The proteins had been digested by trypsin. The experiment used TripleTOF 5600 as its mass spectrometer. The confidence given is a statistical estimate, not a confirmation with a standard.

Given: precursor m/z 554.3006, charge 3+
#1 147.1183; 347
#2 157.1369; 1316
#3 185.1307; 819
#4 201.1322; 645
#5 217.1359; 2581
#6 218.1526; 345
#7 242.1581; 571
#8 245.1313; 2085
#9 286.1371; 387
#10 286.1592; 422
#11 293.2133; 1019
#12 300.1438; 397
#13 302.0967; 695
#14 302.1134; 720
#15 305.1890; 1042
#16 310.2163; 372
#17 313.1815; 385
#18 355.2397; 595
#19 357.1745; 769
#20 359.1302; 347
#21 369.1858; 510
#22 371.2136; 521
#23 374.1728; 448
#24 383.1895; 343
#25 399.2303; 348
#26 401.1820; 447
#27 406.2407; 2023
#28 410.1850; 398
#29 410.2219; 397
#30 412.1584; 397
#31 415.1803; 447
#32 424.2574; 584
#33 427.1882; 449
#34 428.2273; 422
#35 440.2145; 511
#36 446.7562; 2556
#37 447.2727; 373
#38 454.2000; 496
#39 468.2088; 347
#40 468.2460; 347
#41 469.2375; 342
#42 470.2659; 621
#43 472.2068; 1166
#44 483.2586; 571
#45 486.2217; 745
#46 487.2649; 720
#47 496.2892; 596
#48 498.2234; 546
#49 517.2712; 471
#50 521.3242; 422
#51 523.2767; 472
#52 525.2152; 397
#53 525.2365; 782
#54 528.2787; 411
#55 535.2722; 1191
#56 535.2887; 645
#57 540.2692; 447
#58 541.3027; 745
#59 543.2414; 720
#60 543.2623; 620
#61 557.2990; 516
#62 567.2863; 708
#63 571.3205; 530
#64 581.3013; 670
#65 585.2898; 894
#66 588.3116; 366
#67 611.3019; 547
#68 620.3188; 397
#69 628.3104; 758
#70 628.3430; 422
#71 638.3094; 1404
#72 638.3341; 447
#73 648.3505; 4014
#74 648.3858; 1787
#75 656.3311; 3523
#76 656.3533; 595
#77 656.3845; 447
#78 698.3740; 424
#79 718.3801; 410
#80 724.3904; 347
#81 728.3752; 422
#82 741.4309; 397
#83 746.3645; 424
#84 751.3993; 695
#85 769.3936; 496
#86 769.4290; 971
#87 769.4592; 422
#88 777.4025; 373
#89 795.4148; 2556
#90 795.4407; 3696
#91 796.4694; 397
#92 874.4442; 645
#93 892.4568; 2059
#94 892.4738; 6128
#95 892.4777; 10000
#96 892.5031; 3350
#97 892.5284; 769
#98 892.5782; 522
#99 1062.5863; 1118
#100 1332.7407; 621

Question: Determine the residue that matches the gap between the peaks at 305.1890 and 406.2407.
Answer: It works out to 101.0517, which fits threonine (T) (residue mass 101.0477).

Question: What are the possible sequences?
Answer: ALADDIGIPFLETSAK
ID confidence: very strong

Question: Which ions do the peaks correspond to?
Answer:
147.1183 → y1
157.1369 → a2
185.1307 → b2
201.1322 → y2-NH3
218.1526 → y2
286.1371 → internal-DIG
302.0967 → internal-ADD
305.1890 → y3
399.2303 → internal-DIGI
406.2407 → y4
415.1803 → internal-LADD
446.7562 → y8^2
468.2088 → b5-H2O
486.2217 → b5
487.2649 → internal-PFLE
517.2712 → y5-H2O
523.2767 → y10-NH3^2
535.2722 → y5
581.3013 → b6-H2O
588.3116 → internal-PFLET
628.3430 → a7
638.3094 → b7-H2O
648.3505 → y6
656.3311 → b7
751.3993 → b8-H2O
769.3936 → b8
777.4025 → y7-H2O
795.4148 → y7
874.4442 → y8-H2O
892.4777 → y8
1062.5863 → y10

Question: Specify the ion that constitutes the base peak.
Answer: m/z 892.4777 is identified as y8, representing the last 8 residues (PFLETSAK), charge 1+.

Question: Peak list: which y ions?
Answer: y1, y2, y3, y4, y5, y6, y7, y8 and y10.